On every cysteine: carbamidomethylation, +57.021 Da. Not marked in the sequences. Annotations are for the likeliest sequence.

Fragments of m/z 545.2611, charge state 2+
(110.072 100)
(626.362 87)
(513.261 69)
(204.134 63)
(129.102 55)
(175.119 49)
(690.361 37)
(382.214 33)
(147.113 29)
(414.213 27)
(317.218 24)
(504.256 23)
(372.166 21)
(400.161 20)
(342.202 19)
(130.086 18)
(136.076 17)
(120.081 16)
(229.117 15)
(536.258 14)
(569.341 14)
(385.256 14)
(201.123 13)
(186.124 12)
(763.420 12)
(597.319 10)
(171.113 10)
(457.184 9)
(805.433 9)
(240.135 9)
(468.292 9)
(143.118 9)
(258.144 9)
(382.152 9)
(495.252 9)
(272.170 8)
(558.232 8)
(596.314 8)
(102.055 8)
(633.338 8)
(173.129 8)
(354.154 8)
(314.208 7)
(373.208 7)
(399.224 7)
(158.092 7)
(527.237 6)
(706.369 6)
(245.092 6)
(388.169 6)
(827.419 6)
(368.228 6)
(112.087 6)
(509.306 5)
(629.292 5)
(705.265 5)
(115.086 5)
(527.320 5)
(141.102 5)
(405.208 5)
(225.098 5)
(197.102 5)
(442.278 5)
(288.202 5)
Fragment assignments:
- Imm-H, 110.072
- Imm-R-NH3, 112.087
- Imm-F, 120.081
- y1-NH3, 158.092
- y1, 175.119
- b2-H2O, 245.092
- y2, 288.202
- y3-NH3, 368.228
- a3, 372.166
- b3-H2O, 382.152
- y7-CH4SO^2, 382.214
- y3, 385.256
- b3, 400.161
- y7-H2O^2, 405.208
- y7^2, 414.213
- b4, 457.184
- y4-CH4SO, 468.292
- p-CH4SO^2, 513.261
- p-H2O^2, 536.258
- b5, 558.232
- y5-CH4SO, 569.341
- y6-CH4SO, 626.362
- y5, 633.338
- y6, 690.361
- b6, 705.265
- y7-CH4SO, 763.420
- y7, 827.419
Leading candidate: [Formyl]-FSHGTM[Oxidation]PLR
How sure: 65%
Other possibilities: FS[Formyl]HGTM[Oxidation]PLR, 25%
Positional isomers that this scan does not fully resolve.
From protein: Very-long-chain enoyl-CoA reductase (Tecr, Q9CY27) | Location: 151-159 | Organism: Mus musculus

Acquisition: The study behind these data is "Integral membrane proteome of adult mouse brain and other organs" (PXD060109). The sample analysed here came from Mus musculus. Conditions of this sample: genotype: wild type; material: skeletal muscle; extract: integral membrane fraction (carbonate-extracted); time: adult. Proteins were cut into peptides with trypsin.